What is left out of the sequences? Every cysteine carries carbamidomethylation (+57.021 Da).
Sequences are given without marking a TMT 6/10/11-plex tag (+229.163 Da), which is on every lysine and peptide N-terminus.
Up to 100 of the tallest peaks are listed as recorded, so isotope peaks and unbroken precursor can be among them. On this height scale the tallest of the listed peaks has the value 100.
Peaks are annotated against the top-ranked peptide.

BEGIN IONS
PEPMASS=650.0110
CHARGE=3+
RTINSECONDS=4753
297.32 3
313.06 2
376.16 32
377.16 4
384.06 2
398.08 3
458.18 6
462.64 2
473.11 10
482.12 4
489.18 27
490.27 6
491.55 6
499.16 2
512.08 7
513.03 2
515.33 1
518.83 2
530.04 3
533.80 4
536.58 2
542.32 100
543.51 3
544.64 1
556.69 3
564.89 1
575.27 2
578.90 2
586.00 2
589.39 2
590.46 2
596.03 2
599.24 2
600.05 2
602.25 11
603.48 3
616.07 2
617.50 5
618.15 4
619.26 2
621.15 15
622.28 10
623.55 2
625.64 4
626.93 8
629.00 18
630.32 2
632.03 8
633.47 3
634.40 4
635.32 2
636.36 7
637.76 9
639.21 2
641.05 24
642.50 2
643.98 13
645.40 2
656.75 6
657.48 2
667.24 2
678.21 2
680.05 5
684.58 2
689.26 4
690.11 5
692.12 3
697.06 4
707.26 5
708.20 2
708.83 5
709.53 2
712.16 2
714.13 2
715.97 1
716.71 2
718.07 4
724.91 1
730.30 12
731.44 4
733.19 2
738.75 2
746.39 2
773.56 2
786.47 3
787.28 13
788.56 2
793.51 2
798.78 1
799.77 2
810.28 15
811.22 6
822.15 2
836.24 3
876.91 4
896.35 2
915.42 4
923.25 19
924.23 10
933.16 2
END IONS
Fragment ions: 376.16 is y1 | 377.16 is y1+i | 489.18 is y2 | 490.27 is y2+i | 621.15 is b8^2 | 636.36 is y3 | 639.21 is a3 | 641.05 is y9^2 | 643.98 is precursor-H2O^3 | 667.24 is b3 | 707.26 is y4 | 708.20 is y4+i | 730.30 is b10^2 | 787.28 is b11^2
Peptide: YHHQEGMEAFLK (prob. 99%)
Mods: only the fixed ones; Elemental formula: C83[13C]8H136N20[15N]2O23S; Theoretical neutral mass: 1947.0078 Da; Precursor error: +1.7 ppm; Explained intensity: 28%; Precursor neutral mass: 1947.011 Da; Residues the ladder does not order: Y1-H3, Q4-E8

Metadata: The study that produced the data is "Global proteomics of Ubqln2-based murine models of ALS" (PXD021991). The study covers Homo sapiens and Mus musculus. Experimental condition: material: hippocampus; tmt channels: Ubqln2 knockout and wild type littermates mixed; method: TMT10-plex SPS-MS3, Orbitrap Fusion; fraction: 7. Proteins were digested with trypsin. How were the ions fragmented? By CID. Fragments were measured at unit resolution, so match them within 0.5 m/z.